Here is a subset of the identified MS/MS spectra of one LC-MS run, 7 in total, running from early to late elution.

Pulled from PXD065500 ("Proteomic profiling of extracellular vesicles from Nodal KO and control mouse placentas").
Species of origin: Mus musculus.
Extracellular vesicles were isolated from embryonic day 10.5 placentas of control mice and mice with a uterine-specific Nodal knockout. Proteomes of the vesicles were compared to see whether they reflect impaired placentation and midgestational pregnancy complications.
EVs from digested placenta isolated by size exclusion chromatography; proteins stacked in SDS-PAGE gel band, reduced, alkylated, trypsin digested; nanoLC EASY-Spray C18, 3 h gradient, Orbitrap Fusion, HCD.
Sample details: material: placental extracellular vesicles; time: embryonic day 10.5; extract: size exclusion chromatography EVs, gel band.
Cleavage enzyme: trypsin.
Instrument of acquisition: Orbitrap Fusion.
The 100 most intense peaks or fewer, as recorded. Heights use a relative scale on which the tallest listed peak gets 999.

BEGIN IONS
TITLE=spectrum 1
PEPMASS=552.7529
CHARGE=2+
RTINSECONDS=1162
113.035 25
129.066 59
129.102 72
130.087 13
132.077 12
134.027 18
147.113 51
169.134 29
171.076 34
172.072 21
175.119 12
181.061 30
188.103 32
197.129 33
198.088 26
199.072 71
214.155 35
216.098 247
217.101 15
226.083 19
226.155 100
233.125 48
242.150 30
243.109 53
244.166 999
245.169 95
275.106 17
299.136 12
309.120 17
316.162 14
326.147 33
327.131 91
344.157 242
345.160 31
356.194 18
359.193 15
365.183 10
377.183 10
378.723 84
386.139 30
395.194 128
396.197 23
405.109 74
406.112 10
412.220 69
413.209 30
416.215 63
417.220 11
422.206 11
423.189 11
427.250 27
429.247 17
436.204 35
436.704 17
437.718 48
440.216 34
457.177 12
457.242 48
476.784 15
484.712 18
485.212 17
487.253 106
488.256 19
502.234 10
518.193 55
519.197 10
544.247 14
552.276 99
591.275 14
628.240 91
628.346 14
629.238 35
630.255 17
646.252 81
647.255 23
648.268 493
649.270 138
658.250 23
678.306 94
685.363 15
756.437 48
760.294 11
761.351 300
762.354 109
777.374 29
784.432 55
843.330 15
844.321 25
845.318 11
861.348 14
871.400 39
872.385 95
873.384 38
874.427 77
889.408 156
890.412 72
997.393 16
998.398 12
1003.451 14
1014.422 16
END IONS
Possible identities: {"TNQIC[+58.0055]AGDPK": 0.90}
Species: Mus musculus | Neutral mass: 1103.491 Da
What each peak is: int(AG) 129.066, y1-H2O+ 129.102, y1-NH3+ 130.087, y1+ 147.113, a2+ 188.103, b2-H2O+ 198.088, b2-NH3+ 199.072, int(QI-CO) 214.155, b2+ 216.098, b2+ M+1 217.101, y2-H2O+ 226.155, int(QI) 242.150, int(NQ) 243.109, y2+ 244.166, y2+ M+1 245.169, int(IC[+58.0055]) 275.106, a3+ 316.162, b3-H2O+ 326.147, b3-NH3+ 327.131, b3+ 344.157, b3+ M+1 345.160, int(NQI) 356.194, y3+ 359.193, int(C[+58.0055]AGD) 405.109, int(C[+58.0055]AGD) M+1 406.112, y4+ 416.215, y4+ M+1 417.220, a4+ 429.247, y8-H2O++ 436.204, y8-H2O++ M+1 436.704, b4-NH3+ 440.216, b4+ 457.242, y5+ 487.253, y5+ M+1 488.256, y9++ 502.234, y6-H2O+ 630.255, y6+ 648.268, y6+ M+1 649.270, y7+ 761.351, y7+ M+1 762.354, b8-H2O+ 843.330, b8-NH3+ 844.321, b8-NH3+ M+1 845.318, b8+ 861.348, y8-H2O+ 871.400, y8-NH3+ 872.385, y8-NH3+ M+1 873.384, y8+ 889.408, y8+ M+1 890.412, y9+ 1003.451

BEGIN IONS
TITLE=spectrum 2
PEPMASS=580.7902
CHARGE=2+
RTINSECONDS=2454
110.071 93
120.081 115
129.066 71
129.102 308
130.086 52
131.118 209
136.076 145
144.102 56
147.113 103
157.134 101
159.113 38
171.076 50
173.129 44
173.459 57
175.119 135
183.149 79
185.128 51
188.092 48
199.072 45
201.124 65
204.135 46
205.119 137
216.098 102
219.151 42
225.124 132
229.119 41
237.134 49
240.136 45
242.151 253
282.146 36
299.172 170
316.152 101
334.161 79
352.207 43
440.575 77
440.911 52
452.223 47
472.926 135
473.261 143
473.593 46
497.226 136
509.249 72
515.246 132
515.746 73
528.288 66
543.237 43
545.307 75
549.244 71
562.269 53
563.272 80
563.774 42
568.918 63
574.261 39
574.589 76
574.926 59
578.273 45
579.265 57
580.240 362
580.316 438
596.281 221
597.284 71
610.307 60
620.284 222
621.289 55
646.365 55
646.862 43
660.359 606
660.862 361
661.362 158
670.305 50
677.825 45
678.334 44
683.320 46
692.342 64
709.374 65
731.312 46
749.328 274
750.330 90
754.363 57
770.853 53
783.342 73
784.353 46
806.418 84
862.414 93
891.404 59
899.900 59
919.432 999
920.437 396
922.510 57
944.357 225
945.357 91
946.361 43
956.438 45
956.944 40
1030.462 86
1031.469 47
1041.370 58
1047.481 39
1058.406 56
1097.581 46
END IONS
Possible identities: {"LQGLEANC[+58.0055]VR": 0.90}
Species: Mus musculus | Neutral mass: 1159.566 Da
What each peak is: y1+ 175.119, b2-NH3+ 225.124, b2+ 242.151, b3-NH3+ 282.146, b3+ 299.172, y9-H2O++ 515.246, y9-H2O++ M+1 515.746, y4+ 549.244, y5+ 620.284, y5+ M+1 621.289, y6-H2O+ 731.312, y6+ 749.328, y6+ M+1 750.330, y7+ 862.414, y8+ 919.432, y8+ M+1 920.437, y9-NH3+ 1030.462, y9-NH3+ M+1 1031.469

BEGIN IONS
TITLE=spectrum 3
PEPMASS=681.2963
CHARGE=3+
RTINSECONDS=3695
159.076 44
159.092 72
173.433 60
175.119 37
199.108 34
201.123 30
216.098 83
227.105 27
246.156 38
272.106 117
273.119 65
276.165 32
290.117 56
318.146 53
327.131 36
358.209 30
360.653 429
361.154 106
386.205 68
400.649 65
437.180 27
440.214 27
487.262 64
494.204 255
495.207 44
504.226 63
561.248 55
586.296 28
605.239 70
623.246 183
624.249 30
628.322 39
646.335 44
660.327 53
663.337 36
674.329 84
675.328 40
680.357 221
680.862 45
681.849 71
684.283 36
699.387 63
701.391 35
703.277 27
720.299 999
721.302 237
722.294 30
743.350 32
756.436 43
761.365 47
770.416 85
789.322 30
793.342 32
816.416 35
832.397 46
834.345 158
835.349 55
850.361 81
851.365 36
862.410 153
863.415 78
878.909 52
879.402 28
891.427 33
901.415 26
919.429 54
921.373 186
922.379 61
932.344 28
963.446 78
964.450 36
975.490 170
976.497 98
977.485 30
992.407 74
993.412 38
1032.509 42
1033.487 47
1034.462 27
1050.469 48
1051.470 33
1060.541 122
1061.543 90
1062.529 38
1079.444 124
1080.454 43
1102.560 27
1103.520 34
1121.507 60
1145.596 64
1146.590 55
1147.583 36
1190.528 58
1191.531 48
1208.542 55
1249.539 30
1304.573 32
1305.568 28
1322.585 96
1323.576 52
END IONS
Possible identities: {"C[+58.0055]KPGYWGLSASNPEGC[+58.0055]TR": 0.90}
Species: Mus musculus | Neutral mass: 2040.867 Da
What each peak is: int(SA) 159.076, imm. W 159.092, y1+ 175.119, int(PE-CO) 199.108, int(LS) 201.123, int(PE) 227.105, b2-H2O+ 272.106, int(ASN) 273.119, y2+ 276.165, b2+ 290.117, int(PGY) 318.146, y6++ 360.653, y6++ M+1 361.154, y3+ 437.180, y4+ 494.204, y4+ M+1 495.207, int(PGYW) 504.226, b10++ 561.248, y5-H2O+ 605.239, y5+ 623.246, y5+ M+1 624.249, int(PGYWGL) 674.329, int(PGYWGL) M+1 675.328, y6-NH3+ 703.277, y6+ 720.299, y6+ M+1 721.302, y6+ M+2 722.294, b6+ 793.342, y7+ 834.345, y7+ M+1 835.349, b7+ 850.361, b7+ M+1 851.365, y8+ 921.373, y8+ M+1 922.379, b8+ 963.446, b8+ M+1 964.450, y9+ 992.407, y9+ M+1 993.412, b9+ 1050.469, b9+ M+1 1051.470, y10+ 1079.444, y10+ M+1 1080.454, b10-H2O+ 1103.520, b10+ 1121.507, b11-H2O+ 1190.528, b11-H2O+ M+1 1191.531, b11+ 1208.542, y12+ 1249.539, b12-H2O+ 1304.573, b12-H2O+ M+1 1305.568, b12+ 1322.585, b12+ M+1 1323.576

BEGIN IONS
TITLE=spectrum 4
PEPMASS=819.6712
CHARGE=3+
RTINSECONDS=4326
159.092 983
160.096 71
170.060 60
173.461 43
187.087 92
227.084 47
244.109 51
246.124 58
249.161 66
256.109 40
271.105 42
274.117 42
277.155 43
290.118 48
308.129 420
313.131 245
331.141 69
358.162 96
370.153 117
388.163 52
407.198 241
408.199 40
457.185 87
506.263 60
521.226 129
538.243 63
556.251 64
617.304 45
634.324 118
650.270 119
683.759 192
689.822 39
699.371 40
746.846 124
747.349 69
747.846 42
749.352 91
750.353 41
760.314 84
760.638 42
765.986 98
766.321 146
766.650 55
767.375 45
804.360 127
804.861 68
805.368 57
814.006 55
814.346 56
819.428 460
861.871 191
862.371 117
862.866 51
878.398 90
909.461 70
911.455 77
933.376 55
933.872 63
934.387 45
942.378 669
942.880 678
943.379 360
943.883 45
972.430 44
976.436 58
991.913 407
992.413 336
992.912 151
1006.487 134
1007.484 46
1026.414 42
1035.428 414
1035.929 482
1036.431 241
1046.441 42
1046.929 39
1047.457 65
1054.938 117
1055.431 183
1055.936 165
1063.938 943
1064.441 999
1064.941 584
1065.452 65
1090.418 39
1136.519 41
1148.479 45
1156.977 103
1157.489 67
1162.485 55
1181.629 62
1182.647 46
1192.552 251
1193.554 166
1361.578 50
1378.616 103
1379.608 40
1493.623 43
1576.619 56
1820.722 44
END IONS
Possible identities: {"GSWGSVC[+58.0055]DDNWGEKEDQVVC[+58.0055]K": 0.90}
Species: Mus musculus | Neutral mass: 2455.992 Da
What each peak is: imm. W 159.092, imm. W M+1 160.096, int(WG) 244.109, int(SW-CO) 246.124, int(SW-H2O) 256.109, int(SW) 274.117, y2-H2O+ 290.118, y2+ 308.129, b3-H2O+ 313.131, b3+ 331.141, b4-H2O+ 370.153, b4+ 388.163, y3+ 407.198, y3+ M+1 408.199, b5-H2O+ 457.185, y4+ 506.263, b6-H2O+ 556.251, y5-NH3+ 617.304, y5+ 634.324, y11++ 689.822, y12++ 746.846, y12++ M+1 747.349, y12++ M+2 747.846, y6+ 749.352, y6+ M+1 750.353, y13++ 804.360, y13++ M+1 804.861, y13++ M+2 805.368, prec-NH3+++ 814.006, prec-NH3+++ M+1 814.346, y14++ 861.871, y14++ M+1 862.371, y14++ M+2 862.866, y7+ 878.398, y15-H2O++ 933.376, y15-H2O++ M+1 933.872, y15-H2O++ M+2 934.387, y15++ 942.378, y15++ M+1 942.880, y15++ M+2 943.379, y15++ M+3 943.883, y16++ 991.913, y16++ M+1 992.413, y16++ M+2 992.912, y8+ 1006.487, y8+ M+1 1007.484, y17-H2O++ 1026.414, y17++ 1035.428, y17++ M+1 1035.929, y17++ M+2 1036.431, y18-H2O++ 1054.938, y18-NH3++ 1055.431, y18-NH3++ M+1 1055.936, y18++ 1063.938, y18++ M+1 1064.441, y18++ M+2 1064.941, y18++ M+3 1065.452, y19-NH3++ 1148.479, y19++ 1156.977, y19++ M+1 1157.489, y10+ 1192.552, y10+ M+1 1193.554

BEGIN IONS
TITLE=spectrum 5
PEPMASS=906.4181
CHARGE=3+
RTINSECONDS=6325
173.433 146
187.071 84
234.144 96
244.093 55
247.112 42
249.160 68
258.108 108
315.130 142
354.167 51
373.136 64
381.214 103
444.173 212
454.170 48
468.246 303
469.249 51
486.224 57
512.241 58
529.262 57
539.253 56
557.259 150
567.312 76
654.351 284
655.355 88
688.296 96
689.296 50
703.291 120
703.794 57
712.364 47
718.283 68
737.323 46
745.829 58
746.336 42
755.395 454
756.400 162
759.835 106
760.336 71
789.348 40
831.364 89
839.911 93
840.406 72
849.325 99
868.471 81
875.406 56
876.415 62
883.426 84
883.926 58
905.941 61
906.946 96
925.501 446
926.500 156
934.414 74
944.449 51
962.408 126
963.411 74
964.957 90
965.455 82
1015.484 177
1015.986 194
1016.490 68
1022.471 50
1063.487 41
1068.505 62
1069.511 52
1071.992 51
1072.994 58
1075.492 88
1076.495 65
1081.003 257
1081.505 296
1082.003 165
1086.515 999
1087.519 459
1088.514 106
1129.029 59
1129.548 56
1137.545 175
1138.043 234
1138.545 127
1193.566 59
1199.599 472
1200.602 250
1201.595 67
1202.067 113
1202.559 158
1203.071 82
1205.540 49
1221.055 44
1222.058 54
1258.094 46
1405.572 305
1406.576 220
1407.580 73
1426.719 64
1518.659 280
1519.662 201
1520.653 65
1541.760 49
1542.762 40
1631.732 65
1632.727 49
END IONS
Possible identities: {"ADQELMTYSHDNIIC[+58.0055]GITSVSFSK": 0.90}
Species: Mus musculus | Neutral mass: 2716.232 Da
What each peak is: b2+ 187.071, y2+ 234.144, int(DQ) 244.093, int(QE) 258.108, b3+ 315.130, int(DQE) 373.136, y3+ 381.214, b4+ 444.173, int(SHDN) 454.170, y4+ 468.246, y4+ M+1 469.249, int(DQEL) 486.224, a5+ 529.262, b5-H2O+ 539.253, b5+ 557.259, y5+ 567.312, y6+ 654.351, y6+ M+1 655.355, b6+ 688.296, b6+ M+1 689.296, b12++ 703.291, b12++ M+1 703.794, y7+ 755.395, y7+ M+1 756.400, b13++ 759.835, b13++ M+1 760.336, b7+ 789.348, y15++ 839.911, y15++ M+1 840.406, y8+ 868.471, y16++ 883.426, y16++ M+1 883.926, y9+ 925.501, y9+ M+1 926.500, y17++ 964.957, y17++ M+1 965.455, y18++ 1015.484, y18++ M+1 1015.986, y18++ M+2 1016.490, y10-H2O+ 1068.505, y10-H2O+ M+1 1069.511, y19-H2O++ 1071.992, y19++ 1081.003, y19++ M+1 1081.505, y19++ M+2 1082.003, y10+ 1086.515, y10+ M+1 1087.519, y10+ M+2 1088.514, y20-NH3++ 1129.029, y20-NH3++ M+1 1129.548, y20++ 1137.545, y20++ M+1 1138.043, y20++ M+2 1138.545, y21-NH3++ 1193.566, y11+ 1199.599, y11+ M+1 1200.602, y11+ M+2 1201.595, y21++ 1202.067, y21++ M+1 1202.559, y21++ M+2 1203.071, b12+ 1405.572, b12+ M+1 1406.576, b12+ M+2 1407.580, y13+ 1426.719, b13+ 1518.659, b13+ M+1 1519.662, b13+ M+2 1520.653, y14+ 1541.760, y14+ M+1 1542.762, b14+ 1631.732, b14+ M+1 1632.727

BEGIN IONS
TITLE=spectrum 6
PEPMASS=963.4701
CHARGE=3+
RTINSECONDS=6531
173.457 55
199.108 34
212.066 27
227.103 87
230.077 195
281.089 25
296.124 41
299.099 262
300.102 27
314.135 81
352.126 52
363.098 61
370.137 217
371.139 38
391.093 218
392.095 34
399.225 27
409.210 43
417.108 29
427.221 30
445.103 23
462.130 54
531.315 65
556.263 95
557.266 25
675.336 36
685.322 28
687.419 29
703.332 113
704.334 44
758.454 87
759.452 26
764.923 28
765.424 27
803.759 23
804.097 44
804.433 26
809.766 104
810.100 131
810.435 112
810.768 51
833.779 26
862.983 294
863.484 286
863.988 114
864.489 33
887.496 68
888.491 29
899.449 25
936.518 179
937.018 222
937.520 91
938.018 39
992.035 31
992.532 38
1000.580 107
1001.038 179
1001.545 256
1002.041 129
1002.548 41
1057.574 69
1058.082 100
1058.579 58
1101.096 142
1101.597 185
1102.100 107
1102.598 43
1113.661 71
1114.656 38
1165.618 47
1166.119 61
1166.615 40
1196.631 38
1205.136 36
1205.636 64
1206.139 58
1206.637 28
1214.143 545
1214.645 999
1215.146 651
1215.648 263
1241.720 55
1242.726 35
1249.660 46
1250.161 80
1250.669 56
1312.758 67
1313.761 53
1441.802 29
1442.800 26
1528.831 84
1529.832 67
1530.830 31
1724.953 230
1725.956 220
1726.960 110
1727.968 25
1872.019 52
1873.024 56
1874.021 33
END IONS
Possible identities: {"DNC[+58.0055]APESIEFPVSEAQILEARPLSSK": 0.90}
Species: Mus musculus | Neutral mass: 2887.388 Da
What each peak is: int(PE-CO) 199.108, b2-H2O+ 212.066, int(PE) 227.103, b2+ 230.077, int(PES-H2O) 296.124, int(PES) 314.135, a3+ 363.098, b3+ 391.093, b3+ M+1 392.095, int(PESI) 427.221, b4-NH3+ 445.103, b4+ 462.130, y5+ 531.315, int(PESIE) 556.263, int(PESIE) M+1 557.266, y6+ 687.419, int(PESIEF) 703.332, int(PESIEF) M+1 704.334, y7+ 758.454, y7+ M+1 759.452, y14++ 764.923, y14++ M+1 765.424, y16++ 862.983, y16++ M+1 863.484, y16++ M+2 863.988, y16++ M+3 864.489, y8+ 887.496, y8+ M+1 888.491, y17++ 936.518, y17++ M+1 937.018, y17++ M+2 937.520, y17++ M+3 938.018, y18-H2O++ 992.035, y18-H2O++ M+1 992.532, y9+ 1000.580, y18++ 1001.038, y18++ M+1 1001.545, y18++ M+2 1002.041, y18++ M+3 1002.548, y19++ 1057.574, y19++ M+1 1058.082, y19++ M+2 1058.579, y20++ 1101.096, y20++ M+1 1101.597, y20++ M+2 1102.100, y20++ M+3 1102.598, y10+ 1113.661, y10+ M+1 1114.656, y21++ 1165.618, y21++ M+1 1166.119, y21++ M+2 1166.615, y22-H2O++ 1205.136, y22-NH3++ 1205.636, y22-NH3++ M+1 1206.139, y22-NH3++ M+2 1206.637, y22++ 1214.143, y22++ M+1 1214.645, y22++ M+2 1215.146, y22++ M+3 1215.648, y11+ 1241.720, y11+ M+1 1242.726, y23++ 1249.660, y23++ M+1 1250.161, y23++ M+2 1250.669, y12+ 1312.758, y12+ M+1 1313.761, y13+ 1441.802, y13+ M+1 1442.800, y14+ 1528.831, y14+ M+1 1529.832, y14+ M+2 1530.830, y16+ 1724.953, y16+ M+1 1725.956, y16+ M+2 1726.960, y16+ M+3 1727.968, y17+ 1872.019, y17+ M+1 1873.024, y17+ M+2 1874.021

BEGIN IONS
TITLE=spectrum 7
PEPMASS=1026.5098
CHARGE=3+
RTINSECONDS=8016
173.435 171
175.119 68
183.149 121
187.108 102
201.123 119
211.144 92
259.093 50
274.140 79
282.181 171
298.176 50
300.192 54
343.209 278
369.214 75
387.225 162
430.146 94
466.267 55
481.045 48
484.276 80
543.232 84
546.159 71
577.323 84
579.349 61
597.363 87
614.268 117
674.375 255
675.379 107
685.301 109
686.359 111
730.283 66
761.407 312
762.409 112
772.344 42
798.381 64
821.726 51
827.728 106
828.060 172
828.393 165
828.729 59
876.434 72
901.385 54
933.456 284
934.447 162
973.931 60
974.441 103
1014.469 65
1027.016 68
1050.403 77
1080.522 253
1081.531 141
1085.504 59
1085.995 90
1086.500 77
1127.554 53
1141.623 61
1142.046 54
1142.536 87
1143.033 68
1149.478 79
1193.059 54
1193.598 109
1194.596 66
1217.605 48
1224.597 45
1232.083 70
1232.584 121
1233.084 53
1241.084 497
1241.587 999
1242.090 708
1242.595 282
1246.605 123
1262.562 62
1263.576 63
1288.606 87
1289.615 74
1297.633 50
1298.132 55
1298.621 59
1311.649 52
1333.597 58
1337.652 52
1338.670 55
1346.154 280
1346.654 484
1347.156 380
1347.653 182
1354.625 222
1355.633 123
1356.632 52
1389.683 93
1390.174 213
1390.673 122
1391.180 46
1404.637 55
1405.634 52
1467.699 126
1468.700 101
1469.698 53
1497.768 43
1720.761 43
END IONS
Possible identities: {"LSVSPLPTLTEDDELLC[+58.0055]LFGDSPPHPAR": 0.90}
Neutral mass: 3076.508 Da
What each peak is: y1+ 175.119, int(PL-CO) 183.149, int(SV) 187.108, b2+ 201.123, int(PL) 211.144, int(SVS) 274.140, b3-H2O+ 282.181, int(SPL) 298.176, b3+ 300.192, y3+ 343.209, b4-H2O+ 369.214, b4+ 387.225, b5-H2O+ 466.267, b5+ 484.276, y5+ 577.323, b6-H2O+ 579.349, b6+ 597.363, y6+ 674.375, y6+ M+1 675.379, y7+ 761.407, y7+ M+1 762.409, y8+ 876.434, y9+ 933.456, y9+ M+1 934.447, y10+ 1080.522, y10+ M+1 1081.531, y19++ 1085.504, y19++ M+1 1085.995, y19++ M+2 1086.500, y20++ 1142.046, y20++ M+1 1142.536, y20++ M+2 1143.033, y11+ 1193.598, y11+ M+1 1194.596, y22-H2O++ 1232.083, y22-NH3++ 1232.584, y22-NH3++ M+1 1233.084, y22++ 1241.084, y22++ M+1 1241.587, y22++ M+2 1242.090, y22++ M+3 1242.595, y23++ 1297.633, y23++ M+1 1298.132, y23++ M+2 1298.621, y24-NH3++ 1337.652, y24++ 1346.154, y24++ M+1 1346.654, y24++ M+2 1347.156, y24++ M+3 1347.653, y12+ 1354.625, y12+ M+1 1355.633, y12+ M+2 1356.632, y25++ 1389.683, y25++ M+1 1390.174, y25++ M+2 1390.673, y25++ M+3 1391.180, y13+ 1467.699, y13+ M+1 1468.700, y13+ M+2 1469.698